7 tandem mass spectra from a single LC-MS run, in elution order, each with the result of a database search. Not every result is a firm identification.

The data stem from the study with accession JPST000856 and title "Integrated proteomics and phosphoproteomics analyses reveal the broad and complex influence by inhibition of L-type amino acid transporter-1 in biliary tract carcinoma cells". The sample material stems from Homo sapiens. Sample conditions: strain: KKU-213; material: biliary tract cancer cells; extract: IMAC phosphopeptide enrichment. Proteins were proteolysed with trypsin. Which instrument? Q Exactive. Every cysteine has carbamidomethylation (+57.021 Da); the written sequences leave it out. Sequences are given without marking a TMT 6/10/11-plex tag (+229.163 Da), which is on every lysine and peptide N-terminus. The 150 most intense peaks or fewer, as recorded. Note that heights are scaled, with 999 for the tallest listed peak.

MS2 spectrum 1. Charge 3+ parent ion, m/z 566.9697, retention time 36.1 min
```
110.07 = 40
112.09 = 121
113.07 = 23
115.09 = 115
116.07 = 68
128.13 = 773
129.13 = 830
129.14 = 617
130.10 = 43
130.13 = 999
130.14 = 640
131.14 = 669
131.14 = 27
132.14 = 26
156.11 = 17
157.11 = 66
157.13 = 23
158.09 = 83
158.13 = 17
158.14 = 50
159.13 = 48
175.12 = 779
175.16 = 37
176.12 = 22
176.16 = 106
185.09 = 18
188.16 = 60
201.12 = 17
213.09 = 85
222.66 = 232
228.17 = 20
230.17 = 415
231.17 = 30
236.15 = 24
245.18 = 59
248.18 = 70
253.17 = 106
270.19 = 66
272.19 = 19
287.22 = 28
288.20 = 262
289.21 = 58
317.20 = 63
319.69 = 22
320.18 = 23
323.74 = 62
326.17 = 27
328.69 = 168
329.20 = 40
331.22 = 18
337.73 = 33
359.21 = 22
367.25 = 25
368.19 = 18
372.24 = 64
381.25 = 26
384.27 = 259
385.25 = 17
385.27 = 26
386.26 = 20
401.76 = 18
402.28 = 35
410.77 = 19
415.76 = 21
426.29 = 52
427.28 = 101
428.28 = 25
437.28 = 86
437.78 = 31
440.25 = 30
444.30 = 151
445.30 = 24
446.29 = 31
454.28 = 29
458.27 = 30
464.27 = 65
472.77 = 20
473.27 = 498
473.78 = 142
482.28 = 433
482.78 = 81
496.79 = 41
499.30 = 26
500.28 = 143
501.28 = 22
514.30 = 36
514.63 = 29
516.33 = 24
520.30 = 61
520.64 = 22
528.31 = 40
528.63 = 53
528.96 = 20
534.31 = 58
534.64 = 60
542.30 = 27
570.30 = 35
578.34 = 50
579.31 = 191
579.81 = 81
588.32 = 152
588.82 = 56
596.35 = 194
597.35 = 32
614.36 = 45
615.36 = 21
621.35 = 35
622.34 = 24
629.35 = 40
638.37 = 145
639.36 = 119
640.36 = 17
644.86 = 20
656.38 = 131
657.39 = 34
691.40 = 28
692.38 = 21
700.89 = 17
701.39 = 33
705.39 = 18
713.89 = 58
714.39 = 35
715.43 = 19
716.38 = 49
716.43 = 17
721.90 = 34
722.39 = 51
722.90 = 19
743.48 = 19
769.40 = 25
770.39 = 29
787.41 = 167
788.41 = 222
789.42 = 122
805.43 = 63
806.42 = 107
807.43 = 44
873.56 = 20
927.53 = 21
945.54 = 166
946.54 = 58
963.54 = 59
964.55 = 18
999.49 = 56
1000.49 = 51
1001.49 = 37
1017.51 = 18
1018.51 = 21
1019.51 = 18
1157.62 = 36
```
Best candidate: SKS(+79.97)SDPDLRR
ID confidence: tentative, 55%
Next best: SKSS(+79.97)DPDLRR, tentative, 40%
Positional isomers that this scan does not fully resolve.
Peaks accounted for, assuming the first:
mz,ion
112.09,R-NH3 immonium
128.13,tag reporter
129.13,tag reporter
129.14,tag reporter
130.13,tag reporter
130.14,tag reporter
131.14,tag reporter
131.14,tag reporter
132.14,tag reporter M+1
157.11,y1-H2O
158.09,y1-NH3
175.12,y1
176.12,y1 M+1
222.66,y3++
230.17,tag ion
231.17,tag ion M+1
317.20,b1
319.69,y5-H2O++
320.18,y5-NH3++
326.17,internal-PDL
328.69,y5++
329.20,y5++ M+1
331.22,y2
337.73,b2++
372.24,b3-H3PO4++
415.76,b4-H3PO4++
426.29,y3-H2O
427.28,y3-NH3
428.28,y3-NH3 M+1
444.30,y3
473.27,b5-H3PO4++
473.78,b5-H3PO4++ M+1
534.31,p-H3PO4+++
534.64,p-H3PO4+++ M+1
542.30,y4-NH3
579.31,b7-H3PO4++
579.81,b7-H3PO4++ M+1
638.37,y5-H2O
639.36,y5-NH3
640.36,y5-NH3 M+1
656.38,y5
657.39,y5 M+1
743.48,b3-H3PO4
945.54,b5-H3PO4
946.54,b5-H3PO4 M+1
1157.62,b7-H3PO4

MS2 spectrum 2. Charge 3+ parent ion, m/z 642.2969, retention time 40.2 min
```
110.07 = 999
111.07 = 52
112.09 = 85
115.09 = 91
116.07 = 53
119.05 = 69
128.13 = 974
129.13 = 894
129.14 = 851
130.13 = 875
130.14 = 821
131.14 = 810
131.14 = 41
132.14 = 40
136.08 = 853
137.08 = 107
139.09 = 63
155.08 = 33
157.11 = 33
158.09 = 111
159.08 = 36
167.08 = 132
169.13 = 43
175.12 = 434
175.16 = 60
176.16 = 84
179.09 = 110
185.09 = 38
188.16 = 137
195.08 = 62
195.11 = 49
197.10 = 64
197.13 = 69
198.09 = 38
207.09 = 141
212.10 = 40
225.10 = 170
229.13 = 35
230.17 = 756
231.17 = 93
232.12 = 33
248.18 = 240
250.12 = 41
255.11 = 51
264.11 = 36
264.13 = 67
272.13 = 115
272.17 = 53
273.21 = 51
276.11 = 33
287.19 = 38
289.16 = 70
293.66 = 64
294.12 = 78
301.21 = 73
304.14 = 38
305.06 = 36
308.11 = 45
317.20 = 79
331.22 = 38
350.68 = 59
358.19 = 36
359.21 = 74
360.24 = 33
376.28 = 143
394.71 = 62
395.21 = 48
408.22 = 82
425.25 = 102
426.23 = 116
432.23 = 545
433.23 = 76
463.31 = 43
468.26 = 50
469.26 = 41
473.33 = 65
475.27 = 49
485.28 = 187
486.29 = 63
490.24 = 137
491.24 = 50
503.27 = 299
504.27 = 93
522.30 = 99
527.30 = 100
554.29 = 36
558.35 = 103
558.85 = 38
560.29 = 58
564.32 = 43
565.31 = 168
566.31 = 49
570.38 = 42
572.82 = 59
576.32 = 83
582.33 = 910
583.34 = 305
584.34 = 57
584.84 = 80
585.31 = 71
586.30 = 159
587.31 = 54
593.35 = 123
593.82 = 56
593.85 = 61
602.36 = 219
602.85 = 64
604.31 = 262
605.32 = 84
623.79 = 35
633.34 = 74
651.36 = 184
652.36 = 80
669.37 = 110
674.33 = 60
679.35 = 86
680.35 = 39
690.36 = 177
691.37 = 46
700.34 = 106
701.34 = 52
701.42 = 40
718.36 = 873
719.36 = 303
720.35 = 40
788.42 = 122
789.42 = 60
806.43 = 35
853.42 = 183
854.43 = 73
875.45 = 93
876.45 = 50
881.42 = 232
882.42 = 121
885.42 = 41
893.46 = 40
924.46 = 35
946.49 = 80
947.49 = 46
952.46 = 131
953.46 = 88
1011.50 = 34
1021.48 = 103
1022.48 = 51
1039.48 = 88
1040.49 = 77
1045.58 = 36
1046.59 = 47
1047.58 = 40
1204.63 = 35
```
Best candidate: SDATNYASHS(+79.97)PPVNR
ID confidence: firm, 99%
Peaks accounted for:
mz,ion
110.07,H immonium
111.07,H immonium M+1
112.09,R-NH3 immonium
128.13,tag reporter
129.13,tag reporter
129.14,tag reporter
130.13,tag reporter
130.14,tag reporter
131.14,tag reporter
131.14,tag reporter
132.14,tag reporter M+1
136.08,Y immonium
137.08,Y immonium M+1
157.11,y1-H2O
158.09,y1-NH3
159.08,internal-AS
169.13,internal-PV-CO
175.12,y1
195.11,internal-PP
197.10,internal-SH-CO
197.13,internal-PV
207.09,internal-SH-H2O
225.10,internal-SH
230.17,tag ion
231.17,tag ion M+1
272.13,y2-NH3
289.16,y2
305.06,internal-HS(+79.97)
317.20,b1
394.71,y7-H3PO4++
395.21,y7-H3PO4++ M+1
408.22,internal-PPVN
432.23,b2
433.23,b2 M+1
468.26,y4-NH3
475.27,a3
485.28,y4
486.29,y4 M+1
503.27,b3
504.27,b3 M+1
565.31,y5-NH3
566.31,y5-NH3 M+1
576.32,a4
582.33,y5
583.34,y5 M+1
584.34,y5 M+2
586.30,b4-H2O
587.31,b4-H2O M+1
604.31,b4
605.32,b4 M+1
651.36,y6-H3PO4
652.36,y6-H3PO4 M+1
690.36,a5
691.37,a5 M+1
700.34,b5-H2O
701.34,b5-H2O M+1
718.36,b5
719.36,b5 M+1
788.42,y7-H3PO4
789.42,y7-H3PO4 M+1
853.42,a6
854.43,a6 M+1
875.45,y8-H3PO4
876.45,y8-H3PO4 M+1
881.42,b6
882.42,b6 M+1
924.46,a7
946.49,y9-H3PO4
947.49,y9-H3PO4 M+1
952.46,b7
953.46,b7 M+1
1011.50,a8
1021.48,b8-H2O
1022.48,b8-H2O M+1
1039.48,b8
1040.49,b8 M+1

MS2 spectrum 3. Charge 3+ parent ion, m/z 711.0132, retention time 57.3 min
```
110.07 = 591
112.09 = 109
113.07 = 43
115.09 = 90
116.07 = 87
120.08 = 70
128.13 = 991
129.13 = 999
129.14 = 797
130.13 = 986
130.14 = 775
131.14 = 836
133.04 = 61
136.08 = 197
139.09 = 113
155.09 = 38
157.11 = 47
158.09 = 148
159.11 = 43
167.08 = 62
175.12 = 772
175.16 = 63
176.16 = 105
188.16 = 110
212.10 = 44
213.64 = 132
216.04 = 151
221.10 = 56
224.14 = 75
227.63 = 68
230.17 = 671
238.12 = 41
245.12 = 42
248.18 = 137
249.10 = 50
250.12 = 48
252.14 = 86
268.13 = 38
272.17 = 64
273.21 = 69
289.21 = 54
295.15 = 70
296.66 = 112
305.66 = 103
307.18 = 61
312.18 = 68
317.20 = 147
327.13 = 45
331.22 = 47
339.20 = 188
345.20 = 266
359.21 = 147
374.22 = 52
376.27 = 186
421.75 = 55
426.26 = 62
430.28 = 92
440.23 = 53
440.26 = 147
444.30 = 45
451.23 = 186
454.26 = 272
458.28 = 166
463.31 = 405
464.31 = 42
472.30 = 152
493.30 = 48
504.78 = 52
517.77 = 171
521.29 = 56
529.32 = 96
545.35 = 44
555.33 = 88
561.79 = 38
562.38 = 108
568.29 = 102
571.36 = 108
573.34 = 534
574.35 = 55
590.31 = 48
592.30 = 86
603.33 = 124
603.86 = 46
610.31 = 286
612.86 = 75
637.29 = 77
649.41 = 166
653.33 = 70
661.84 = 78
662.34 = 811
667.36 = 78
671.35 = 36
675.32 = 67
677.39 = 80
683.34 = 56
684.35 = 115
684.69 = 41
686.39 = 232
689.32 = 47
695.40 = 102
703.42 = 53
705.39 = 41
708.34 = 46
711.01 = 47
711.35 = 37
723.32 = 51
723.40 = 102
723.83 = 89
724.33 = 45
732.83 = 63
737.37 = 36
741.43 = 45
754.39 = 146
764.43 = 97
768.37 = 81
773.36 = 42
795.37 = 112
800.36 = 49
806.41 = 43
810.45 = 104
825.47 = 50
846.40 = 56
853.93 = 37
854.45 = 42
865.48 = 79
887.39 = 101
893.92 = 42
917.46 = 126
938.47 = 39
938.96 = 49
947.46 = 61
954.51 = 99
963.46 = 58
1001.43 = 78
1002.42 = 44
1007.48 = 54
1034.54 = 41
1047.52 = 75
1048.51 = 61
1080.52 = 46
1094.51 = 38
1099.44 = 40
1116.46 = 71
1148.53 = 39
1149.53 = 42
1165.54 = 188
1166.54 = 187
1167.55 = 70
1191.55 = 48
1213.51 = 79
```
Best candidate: DILDREY(+79.97)YSVQQHR
ID confidence: good, 95%
Next best: DILDREYY(+79.97)SVQQHR, speculative, 5%
Positional isomers that this scan does not fully resolve.
Peaks accounted for, assuming the first:
mz,ion
110.07,H immonium
112.09,R-NH3 immonium
128.13,tag reporter
129.13,tag reporter
129.14,tag reporter
130.13,tag reporter
130.14,tag reporter
131.14,tag reporter
136.08,Y immonium
157.11,y1-H2O
158.09,y1-NH3
175.12,y1
216.04,Y(ph) immonium
230.17,tag ion
295.15,y2-NH3
312.18,y2
317.20,a1
345.20,b1
421.75,b5++
430.28,a2
440.23,y3
458.28,b2
568.29,y4
571.36,b3
667.36,y5
686.39,b4
689.32,b8++
711.01,p+++
711.35,p+++ M+1
723.32,y10++
723.83,b9-H2O++
724.33,b9-H2O++ M+1
732.83,b9++
737.37,y6-NH3
754.39,y6
773.36,b10-H2O++
825.47,b5-NH3
846.40,b11++
893.92,y13++
917.46,y7
954.51,b6-NH3

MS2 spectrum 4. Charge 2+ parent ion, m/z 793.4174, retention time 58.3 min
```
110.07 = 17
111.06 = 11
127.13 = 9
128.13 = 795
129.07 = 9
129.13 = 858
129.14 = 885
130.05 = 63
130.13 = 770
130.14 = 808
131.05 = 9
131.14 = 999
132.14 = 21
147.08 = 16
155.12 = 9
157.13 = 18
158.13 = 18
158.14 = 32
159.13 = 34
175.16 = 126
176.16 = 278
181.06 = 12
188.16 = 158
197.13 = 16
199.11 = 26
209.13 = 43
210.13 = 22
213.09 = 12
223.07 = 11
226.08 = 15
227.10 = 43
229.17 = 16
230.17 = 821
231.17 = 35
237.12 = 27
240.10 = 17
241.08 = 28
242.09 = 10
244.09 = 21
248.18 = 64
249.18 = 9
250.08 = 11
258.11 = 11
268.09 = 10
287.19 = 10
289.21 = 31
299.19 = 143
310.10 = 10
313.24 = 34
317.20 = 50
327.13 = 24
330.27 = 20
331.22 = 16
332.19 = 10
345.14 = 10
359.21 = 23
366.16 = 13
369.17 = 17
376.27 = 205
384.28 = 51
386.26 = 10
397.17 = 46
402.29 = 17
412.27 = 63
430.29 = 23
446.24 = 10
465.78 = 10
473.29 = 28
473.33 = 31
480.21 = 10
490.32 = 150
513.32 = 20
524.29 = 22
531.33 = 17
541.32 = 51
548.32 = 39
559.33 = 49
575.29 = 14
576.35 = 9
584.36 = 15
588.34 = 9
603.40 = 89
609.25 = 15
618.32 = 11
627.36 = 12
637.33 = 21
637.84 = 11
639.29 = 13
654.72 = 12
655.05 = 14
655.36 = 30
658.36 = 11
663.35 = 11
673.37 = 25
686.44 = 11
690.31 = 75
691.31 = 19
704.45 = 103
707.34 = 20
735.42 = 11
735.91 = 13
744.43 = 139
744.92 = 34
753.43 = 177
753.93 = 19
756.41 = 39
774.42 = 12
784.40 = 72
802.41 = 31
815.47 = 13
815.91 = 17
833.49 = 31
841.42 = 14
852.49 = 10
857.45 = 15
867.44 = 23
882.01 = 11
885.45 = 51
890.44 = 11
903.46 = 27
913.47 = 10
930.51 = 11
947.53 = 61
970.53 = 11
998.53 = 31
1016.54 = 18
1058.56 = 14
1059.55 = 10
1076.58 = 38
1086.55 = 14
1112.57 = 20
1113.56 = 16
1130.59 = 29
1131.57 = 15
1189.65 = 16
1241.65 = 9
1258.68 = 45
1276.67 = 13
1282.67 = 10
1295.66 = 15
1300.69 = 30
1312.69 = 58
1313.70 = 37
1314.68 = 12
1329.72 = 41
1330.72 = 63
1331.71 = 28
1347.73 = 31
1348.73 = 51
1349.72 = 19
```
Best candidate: S(+79.97)LENETLNK
ID confidence: firm, 99%
Peaks accounted for:
mz,ion
127.13,tag reporter
128.13,tag reporter
129.13,tag reporter
129.14,tag reporter
130.13,tag reporter
130.14,tag reporter
131.14,tag reporter
132.14,tag reporter M+1
230.17,tag ion
231.17,tag ion M+1
327.13,internal-NET-H2O
345.14,internal-NET
369.17,a1
376.27,y1
397.17,b1
412.27,b2-H3PO4
473.29,y2-NH3
490.32,y2
541.32,b3-H3PO4
603.40,y3
639.29,b3
655.36,b4-H3PO4
686.44,y4-H2O
704.45,y4
744.43,p-H3PO4++
784.40,p-H2O++
815.47,y5-H2O
833.49,y5
885.45,b6-H3PO4
930.51,y6-NH3
947.53,y6
998.53,b7-H3PO4
1058.56,y7-H2O
1076.58,y7
1112.57,b8-H3PO4
1189.65,y8

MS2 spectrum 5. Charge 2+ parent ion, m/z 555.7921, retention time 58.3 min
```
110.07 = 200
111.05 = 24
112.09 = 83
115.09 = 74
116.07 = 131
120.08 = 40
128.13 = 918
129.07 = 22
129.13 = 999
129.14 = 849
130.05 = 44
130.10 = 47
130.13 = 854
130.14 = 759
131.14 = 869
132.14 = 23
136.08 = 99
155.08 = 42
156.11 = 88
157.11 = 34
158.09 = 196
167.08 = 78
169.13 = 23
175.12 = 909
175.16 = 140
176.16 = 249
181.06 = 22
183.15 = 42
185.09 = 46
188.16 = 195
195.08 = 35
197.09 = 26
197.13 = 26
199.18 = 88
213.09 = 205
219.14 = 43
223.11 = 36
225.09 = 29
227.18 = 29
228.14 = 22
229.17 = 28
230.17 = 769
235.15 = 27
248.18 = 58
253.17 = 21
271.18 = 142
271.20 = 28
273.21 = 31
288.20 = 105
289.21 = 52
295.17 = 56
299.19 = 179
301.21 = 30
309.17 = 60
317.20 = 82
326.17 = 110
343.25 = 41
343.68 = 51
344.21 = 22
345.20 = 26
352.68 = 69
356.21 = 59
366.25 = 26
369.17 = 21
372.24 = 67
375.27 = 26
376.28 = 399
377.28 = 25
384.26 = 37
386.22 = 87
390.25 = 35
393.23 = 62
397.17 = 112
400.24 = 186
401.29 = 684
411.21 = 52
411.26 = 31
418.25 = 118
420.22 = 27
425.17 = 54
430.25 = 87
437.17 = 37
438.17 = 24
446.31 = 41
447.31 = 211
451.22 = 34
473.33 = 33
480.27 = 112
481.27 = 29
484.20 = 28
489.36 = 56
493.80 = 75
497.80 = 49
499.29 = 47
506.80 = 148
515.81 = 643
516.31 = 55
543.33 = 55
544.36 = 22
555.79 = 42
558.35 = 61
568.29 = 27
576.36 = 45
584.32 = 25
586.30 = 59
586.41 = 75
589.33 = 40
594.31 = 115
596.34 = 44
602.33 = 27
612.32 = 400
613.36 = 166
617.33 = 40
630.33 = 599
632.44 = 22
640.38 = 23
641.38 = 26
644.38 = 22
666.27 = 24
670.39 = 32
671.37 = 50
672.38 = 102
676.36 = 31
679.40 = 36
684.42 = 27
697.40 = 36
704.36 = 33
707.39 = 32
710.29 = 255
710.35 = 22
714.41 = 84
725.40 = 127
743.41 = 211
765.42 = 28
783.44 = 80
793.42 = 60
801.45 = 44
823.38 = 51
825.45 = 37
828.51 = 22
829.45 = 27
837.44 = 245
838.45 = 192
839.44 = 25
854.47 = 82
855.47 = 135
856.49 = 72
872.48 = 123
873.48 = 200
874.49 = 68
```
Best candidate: S(+79.97)TPDLLR
ID confidence: good, 85%
Next best: ST(+79.97)PDLLR, speculative, 10%
Positional isomers that this scan does not fully resolve.
Peaks accounted for, assuming the first:
mz,ion
112.09,R-NH3 immonium
128.13,tag reporter
129.13,tag reporter
129.14,tag reporter
130.13,tag reporter
130.14,tag reporter
131.14,tag reporter
132.14,tag reporter M+1
157.11,y1-H2O
158.09,y1-NH3
175.12,y1
230.17,tag ion
271.18,y2-NH3
288.20,y2
326.17,internal-PDL
369.17,a1
384.26,y3-NH3
397.17,b1
400.24,b2-H3PO4
401.29,y3
499.29,y4-NH3
506.80,p-H3PO4++
555.79,p++
596.34,y5-NH3
612.32,b4-H3PO4
613.36,y5
710.29,b4
714.41,y6
725.40,b5-H3PO4
823.38,b5

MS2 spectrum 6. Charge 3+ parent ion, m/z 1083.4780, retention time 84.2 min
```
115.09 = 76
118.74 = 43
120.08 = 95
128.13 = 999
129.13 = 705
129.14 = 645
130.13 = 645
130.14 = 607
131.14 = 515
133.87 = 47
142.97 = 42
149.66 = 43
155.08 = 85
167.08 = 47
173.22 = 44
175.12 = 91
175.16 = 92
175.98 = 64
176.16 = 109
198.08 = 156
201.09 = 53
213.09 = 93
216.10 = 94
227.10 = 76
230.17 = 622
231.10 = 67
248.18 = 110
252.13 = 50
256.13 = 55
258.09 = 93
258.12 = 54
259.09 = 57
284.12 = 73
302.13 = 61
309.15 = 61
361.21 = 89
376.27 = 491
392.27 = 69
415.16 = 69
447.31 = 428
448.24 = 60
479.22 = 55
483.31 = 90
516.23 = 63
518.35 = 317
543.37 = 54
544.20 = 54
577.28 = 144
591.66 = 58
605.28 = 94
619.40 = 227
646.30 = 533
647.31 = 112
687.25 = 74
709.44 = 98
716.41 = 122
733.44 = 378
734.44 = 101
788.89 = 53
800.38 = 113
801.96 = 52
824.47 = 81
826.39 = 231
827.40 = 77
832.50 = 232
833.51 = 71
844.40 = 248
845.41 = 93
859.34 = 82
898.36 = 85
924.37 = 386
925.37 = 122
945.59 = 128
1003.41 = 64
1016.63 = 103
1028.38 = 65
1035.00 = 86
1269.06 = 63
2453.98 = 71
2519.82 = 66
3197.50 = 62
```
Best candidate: MSES(+79.97)PTPCS(+79.97)GSSFEETEALVNTAAK
ID confidence: speculative, 25%
Next best: MSES(+79.97)PTPCSGS(+79.97)SFEETEALVNTAAK, speculative, 25%; MSES(+79.97)PTPCSGSS(+79.97)FEETEALVNTAAK, speculative, 20%; MSES(+79.97)PTPCSGSSFEET(+79.97)EALVNTAAK, speculative, 20%
Positional isomers that this scan does not fully resolve.
Peaks accounted for, assuming the first:
mz,ion
120.08,F immonium
128.13,tag reporter
129.13,tag reporter
129.14,tag reporter
130.13,tag reporter
130.14,tag reporter
131.14,tag reporter
201.09,internal-EA
213.09,internal-ET-H2O
216.10,internal-NT
230.17,tag ion
231.10,internal-ET
258.09,internal-PC
259.09,internal-EE
284.12,internal-TEA-H2O
302.13,internal-TEA
361.21,b1
376.27,y1
447.31,y2
448.24,b2
518.35,y3
577.28,b3
619.40,y4
646.30,b4-H3PO4
647.31,b4-H3PO4 M+1
716.41,y5-NH3
733.44,y5
734.44,y5 M+1
832.50,y6
833.51,y6 M+1
844.40,b6-H3PO4
845.41,b6-H3PO4 M+1
924.37,b6-H2O
925.37,b6-H2O M+1
945.59,y7
1016.63,y8

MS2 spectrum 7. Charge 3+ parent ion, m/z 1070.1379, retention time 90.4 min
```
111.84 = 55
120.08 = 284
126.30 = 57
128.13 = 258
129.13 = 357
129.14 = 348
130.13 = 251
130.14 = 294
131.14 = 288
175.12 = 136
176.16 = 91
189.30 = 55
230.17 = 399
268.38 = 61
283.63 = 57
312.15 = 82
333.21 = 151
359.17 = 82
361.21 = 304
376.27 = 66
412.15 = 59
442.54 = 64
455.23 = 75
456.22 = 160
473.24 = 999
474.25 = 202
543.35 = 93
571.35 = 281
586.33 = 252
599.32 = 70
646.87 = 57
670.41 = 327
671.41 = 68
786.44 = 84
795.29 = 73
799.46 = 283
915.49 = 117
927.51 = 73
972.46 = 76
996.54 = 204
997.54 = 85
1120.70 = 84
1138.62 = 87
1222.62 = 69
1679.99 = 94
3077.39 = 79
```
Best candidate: MPLVEQS(+79.97)PEDS(+79.97)EGQDYVETVIPSNR
ID confidence: tentative, 50%
Next best: MPLVEQS(+79.97)PEDSEGQDY(+79.97)VETVIPSNR, tentative, 50%
Positional isomers that this scan does not fully resolve.
Peaks accounted for, assuming the first:
mz,ion
128.13,tag reporter
129.13,tag reporter
129.14,tag reporter
130.13,tag reporter
130.14,tag reporter
131.14,tag reporter
175.12,y1
230.17,tag ion
333.21,a1
359.17,y3-NH3
361.21,b1
455.23,y4-H2O
456.22,y4-NH3
473.24,y4
474.25,y4 M+1
543.35,a3
571.35,b3
586.33,y5
670.41,b4
671.41,b4 M+1
786.44,y7
799.46,b5
915.49,y8
927.51,b6
996.54,b7-H3PO4
997.54,b7-H3PO4 M+1
1222.62,b9-H3PO4